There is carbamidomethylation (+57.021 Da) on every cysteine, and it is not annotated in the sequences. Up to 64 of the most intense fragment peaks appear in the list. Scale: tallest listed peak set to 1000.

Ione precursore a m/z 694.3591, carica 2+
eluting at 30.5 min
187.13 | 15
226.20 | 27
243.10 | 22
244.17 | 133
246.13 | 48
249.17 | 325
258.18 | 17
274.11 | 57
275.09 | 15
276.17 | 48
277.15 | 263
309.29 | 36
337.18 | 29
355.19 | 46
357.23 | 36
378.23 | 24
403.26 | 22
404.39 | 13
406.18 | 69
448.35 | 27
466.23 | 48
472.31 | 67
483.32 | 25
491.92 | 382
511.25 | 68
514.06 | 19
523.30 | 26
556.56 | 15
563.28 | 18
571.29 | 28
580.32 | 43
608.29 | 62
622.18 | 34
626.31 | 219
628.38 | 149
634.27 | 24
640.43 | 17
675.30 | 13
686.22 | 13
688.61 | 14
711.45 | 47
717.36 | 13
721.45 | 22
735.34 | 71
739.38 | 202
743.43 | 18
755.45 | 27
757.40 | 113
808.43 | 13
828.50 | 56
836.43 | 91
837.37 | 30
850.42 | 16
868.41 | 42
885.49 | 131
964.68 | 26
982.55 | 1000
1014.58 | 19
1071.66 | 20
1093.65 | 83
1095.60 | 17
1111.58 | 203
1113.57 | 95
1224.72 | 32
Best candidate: YLEPGAEGVDIPK (very high)
Formula: C63H98N14O21; Calculated mass: 1386.7031 Da; Matched intensity: 68%; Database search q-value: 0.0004; Measured neutral mass: 1386.704 Da
Marked peaks:
y2: 244.17
y3: 357.23
y4: 472.31
y5: 571.29
y6: 628.38
y7: 757.40
y8: 828.50
y9: 885.49
y10: 982.55
y10^2: 491.92
y11: 1111.58
y12: 1224.72
b2: 277.15
b3: 406.18
y2-18: 226.20
y7-18: 739.38
y9-17: 868.41
y11-18: 1093.65
a2: 249.17
a3: 378.23

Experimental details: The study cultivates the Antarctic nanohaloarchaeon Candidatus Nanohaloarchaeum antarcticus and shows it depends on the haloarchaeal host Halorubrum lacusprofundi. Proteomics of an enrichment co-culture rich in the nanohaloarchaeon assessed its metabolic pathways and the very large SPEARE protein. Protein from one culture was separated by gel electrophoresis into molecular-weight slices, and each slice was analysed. Sample conditions: run type: fraction series; organism: Candidatus Nanohaloarchaeum antarcticus with Halorubrum lacusprofundi (enrichment co-culture); material: cells (whole cell protein extract); extract: SDS-PAGE gel slice, in-gel trypsin digest; fraction: gel slice below 52 kDa. The protease used was trypsin. Mass spectrometer used: Orbitrap Fusion Lumos. Fragment tolerance: 0.5 m/z.